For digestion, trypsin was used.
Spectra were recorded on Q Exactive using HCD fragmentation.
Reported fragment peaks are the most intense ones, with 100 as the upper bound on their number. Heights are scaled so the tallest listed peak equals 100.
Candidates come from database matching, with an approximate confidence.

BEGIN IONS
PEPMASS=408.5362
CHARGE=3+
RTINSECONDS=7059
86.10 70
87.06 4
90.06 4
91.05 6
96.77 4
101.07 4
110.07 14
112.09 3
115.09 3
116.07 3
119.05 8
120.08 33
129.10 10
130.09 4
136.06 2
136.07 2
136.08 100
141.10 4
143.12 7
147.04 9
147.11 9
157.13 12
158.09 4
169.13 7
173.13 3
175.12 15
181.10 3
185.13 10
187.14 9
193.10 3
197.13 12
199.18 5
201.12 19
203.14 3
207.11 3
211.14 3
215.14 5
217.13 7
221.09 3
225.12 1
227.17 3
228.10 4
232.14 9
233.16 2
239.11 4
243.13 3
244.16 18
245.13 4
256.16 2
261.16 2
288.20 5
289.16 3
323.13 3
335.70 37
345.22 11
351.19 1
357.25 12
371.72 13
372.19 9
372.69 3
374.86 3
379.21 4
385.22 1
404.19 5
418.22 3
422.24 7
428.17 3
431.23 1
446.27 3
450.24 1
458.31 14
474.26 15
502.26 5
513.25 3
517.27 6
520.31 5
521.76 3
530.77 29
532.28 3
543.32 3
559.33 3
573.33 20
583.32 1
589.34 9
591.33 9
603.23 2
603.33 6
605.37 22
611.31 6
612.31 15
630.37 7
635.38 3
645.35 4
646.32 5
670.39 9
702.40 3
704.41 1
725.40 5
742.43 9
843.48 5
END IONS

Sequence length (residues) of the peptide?
Length: 10 residues.

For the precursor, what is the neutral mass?
1222.587 Da, obtained as 3 × (m/z − 1.00728).

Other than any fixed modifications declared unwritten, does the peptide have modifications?
Yes, record carbamidomethylation on C3.

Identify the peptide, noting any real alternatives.
YGC(cam)THFIIGR [firm]

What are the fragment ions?
immonium Y 136.08 | immonium L/I 86.10 | immonium F 120.08 | y9 2+ 530.77 | y5 605.37 | y1 175.12 | immonium H 110.07 | y4 458.31 | y6 2+ 371.72 | y3 345.22 | y2 232.14 | y6 742.43 | y7 2+ 422.24 | int(II-CO) 199.18 | y7 843.48 | y6-NH3 725.40 | y8 2+ 502.26 | y1-NH3 158.09 | int(TH) 239.11 | a2 193.10 | int(II) 227.17 | immonium R-NH3 112.09 | b2 221.09 | y9-H2O 2+ 521.76 | int(FI-CO) 233.16 | int(FI) 261.16

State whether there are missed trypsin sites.
No, none.

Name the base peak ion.
That's immonium Y at m/z 136.08, in other words the immonium ion of tyrosine.

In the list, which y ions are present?
y1, y2, y3, y4, y5, y6, y7, y8 and y9.

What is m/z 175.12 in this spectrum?
The peak at m/z 175.12 comes from y1, that is, the last residue (R), charge 1+.